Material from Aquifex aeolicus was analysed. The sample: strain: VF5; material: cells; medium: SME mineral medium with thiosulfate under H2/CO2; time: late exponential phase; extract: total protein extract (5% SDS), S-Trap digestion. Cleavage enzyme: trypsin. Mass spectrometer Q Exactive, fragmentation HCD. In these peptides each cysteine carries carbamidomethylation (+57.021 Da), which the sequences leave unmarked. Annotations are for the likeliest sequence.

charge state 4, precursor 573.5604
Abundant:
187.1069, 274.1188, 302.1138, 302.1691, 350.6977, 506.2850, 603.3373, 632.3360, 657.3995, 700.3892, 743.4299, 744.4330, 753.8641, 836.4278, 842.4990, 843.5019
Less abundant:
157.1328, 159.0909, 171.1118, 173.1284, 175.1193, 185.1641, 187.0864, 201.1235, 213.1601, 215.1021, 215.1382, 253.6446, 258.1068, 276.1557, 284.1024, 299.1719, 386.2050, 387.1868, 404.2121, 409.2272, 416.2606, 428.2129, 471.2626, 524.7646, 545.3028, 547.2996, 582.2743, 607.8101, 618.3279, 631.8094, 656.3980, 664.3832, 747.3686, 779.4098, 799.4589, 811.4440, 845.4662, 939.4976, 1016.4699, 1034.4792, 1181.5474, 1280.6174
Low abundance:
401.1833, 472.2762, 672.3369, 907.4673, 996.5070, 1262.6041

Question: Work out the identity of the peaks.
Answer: y1 +R = 175.1193; y3 +PH = 409.2272; y4 +P = 506.2850; y4 2+ = 253.6446; y5 +P = 603.3373; y5 2+ = 302.1691; y6 +P = 700.3892; y6 2+ = 350.6977; y7 +V = 799.4589; b5 = 618.3279; b6 +E = 747.3686; b9 +EGT = 1034.4792; b10 +F = 1181.5474; b11 +V = 1280.6174; b9-H2O = 1016.4699; b10-H2O 2+ = 582.2743; b11-H2O = 1262.6041; b11-H2O 2+ = 631.8094

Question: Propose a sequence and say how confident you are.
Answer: KVENFEEGTFVLVVPPPPHR
P(correct): 99%